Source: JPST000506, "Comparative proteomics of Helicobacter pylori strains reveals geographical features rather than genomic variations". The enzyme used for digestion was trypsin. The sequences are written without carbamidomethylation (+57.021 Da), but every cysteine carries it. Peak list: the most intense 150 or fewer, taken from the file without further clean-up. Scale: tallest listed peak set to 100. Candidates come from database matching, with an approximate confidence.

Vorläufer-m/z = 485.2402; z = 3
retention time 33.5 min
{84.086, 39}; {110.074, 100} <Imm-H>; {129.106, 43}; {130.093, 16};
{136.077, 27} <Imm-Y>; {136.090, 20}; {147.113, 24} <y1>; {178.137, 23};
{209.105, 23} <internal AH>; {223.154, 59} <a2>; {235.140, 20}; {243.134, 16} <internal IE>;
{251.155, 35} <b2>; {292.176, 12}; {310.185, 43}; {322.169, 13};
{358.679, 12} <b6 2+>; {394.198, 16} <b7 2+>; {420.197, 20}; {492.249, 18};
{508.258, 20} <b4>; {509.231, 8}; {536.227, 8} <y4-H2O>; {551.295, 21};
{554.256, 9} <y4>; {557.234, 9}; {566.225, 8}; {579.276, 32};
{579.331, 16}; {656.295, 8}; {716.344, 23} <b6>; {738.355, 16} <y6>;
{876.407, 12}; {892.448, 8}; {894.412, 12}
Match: HIEQAHALEDYK
Confidence: secure, 99%
Molecular formula: C64H96N18O21
Calculated mass: 1452.6997 Da
Matched intensity: 49%
Backbone bonds with an ion: 6 of 11
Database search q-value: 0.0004
Protein: Dihydroorotate dehydrogenase (quinone) (pyrD, O25655)
Residues: 151-162
Taxon: Helicobacter pylori
Measured neutral mass: 1452.699 Da
Order not shown by the fragments: H1-I2, E3-Q4, A5-H6, E9-Y11